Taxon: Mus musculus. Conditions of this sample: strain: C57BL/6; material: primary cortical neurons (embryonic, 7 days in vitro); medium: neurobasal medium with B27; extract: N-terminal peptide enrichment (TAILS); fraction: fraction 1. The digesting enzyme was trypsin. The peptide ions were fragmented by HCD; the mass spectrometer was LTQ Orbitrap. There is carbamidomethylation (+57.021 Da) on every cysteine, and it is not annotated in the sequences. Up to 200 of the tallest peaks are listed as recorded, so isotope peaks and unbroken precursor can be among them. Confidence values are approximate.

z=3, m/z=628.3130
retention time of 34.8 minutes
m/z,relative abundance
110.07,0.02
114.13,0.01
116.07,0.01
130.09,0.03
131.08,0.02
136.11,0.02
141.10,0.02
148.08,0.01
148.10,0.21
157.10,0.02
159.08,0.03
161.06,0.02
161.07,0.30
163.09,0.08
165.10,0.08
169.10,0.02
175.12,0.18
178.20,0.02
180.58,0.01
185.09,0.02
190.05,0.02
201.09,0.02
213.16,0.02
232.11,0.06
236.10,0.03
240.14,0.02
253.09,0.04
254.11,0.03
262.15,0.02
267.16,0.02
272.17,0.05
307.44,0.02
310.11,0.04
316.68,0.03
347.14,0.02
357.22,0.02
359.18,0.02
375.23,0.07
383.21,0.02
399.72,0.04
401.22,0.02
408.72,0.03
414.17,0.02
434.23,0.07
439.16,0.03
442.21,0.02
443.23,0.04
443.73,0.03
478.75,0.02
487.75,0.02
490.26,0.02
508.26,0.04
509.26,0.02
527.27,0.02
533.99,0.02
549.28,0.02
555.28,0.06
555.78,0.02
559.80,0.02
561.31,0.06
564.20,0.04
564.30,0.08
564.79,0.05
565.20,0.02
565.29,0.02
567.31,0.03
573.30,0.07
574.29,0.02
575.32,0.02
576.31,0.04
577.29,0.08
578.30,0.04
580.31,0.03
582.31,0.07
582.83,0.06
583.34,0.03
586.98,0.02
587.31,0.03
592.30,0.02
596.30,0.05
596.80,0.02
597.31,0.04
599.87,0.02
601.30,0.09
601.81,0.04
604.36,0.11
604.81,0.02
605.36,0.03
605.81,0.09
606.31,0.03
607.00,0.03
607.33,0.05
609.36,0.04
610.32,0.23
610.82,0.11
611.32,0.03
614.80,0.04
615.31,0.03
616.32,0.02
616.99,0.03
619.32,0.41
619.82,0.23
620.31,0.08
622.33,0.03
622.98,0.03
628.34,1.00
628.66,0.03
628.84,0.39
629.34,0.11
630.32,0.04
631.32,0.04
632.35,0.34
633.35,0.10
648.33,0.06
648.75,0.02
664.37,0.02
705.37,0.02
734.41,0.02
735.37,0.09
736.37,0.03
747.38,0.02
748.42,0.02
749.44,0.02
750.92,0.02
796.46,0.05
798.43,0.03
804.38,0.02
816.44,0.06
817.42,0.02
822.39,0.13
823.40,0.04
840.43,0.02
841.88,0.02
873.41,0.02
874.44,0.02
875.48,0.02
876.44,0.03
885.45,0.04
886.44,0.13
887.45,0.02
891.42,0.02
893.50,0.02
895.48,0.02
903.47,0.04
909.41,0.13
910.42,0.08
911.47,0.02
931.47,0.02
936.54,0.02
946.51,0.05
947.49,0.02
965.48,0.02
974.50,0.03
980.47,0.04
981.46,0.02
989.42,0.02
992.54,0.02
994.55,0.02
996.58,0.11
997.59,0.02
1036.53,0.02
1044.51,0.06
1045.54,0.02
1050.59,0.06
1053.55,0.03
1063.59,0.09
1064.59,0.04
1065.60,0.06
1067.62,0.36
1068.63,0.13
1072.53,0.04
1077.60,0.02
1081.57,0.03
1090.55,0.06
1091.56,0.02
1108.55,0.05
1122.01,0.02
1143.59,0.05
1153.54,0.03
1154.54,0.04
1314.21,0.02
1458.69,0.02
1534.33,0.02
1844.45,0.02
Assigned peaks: 175.12 (y1 +R); 262.15 (y2 +S); 375.23 (y3 +L); 490.26 (y4 +D); 577.29 (y5 +S); 648.33 (y6 +A); 735.37 (y7 +S); 822.39 (y8 +S); 909.41 (y9 +S); 980.47 (y10 +A); 1154.54 (y12 +SS); 561.31 (b5); 632.35 (b6 +A); 316.68 (b6^2+); 816.44 (b8 +PS); 408.72 (b8^2+); 903.47 (b9 +S); 974.50 (b10 +A); 487.75 (b10^2+); 357.22 (y3-H2O); 630.32 (y6-H2O); 359.18 (y7-H2O^2+); 804.38 (y8-H2O); 891.42 (y9-H2O); 798.43 (b8-H2O); 399.72 (b8-H2O^2+); 885.45 (b9-H2O); 886.44 (b9-NH3); 443.23 (b9-H2O^2+); 478.75 (b10-H2O^2+); 1044.51 (b11-NH3); 136.11 (a1); 946.51 (a10); 443.73 (b9-H2O^2+ isotope); 578.30 (y5 isotope); 633.35 (b6 isotope); 736.37 (y7 isotope); 823.40 (y8 isotope); 887.45 (b9-NH3 isotope); 910.42 (y9 isotope)
Possible sequences:
1. [Dimethyl:2H(4)]-MRGSPAPSSASSSASDLSR: strong
Calculated monoisotopic mass: 1881.9152 Da | Error: +1.0 ppm | Intensity explained: 23% | Cleavages seen: 14 of 18 | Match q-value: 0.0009 | From protein: COP9 signalosome complex subunit 1 (Gps1, G3UXW9) | Taxon: Mus musculus | Stretches of unproven order: M1-P5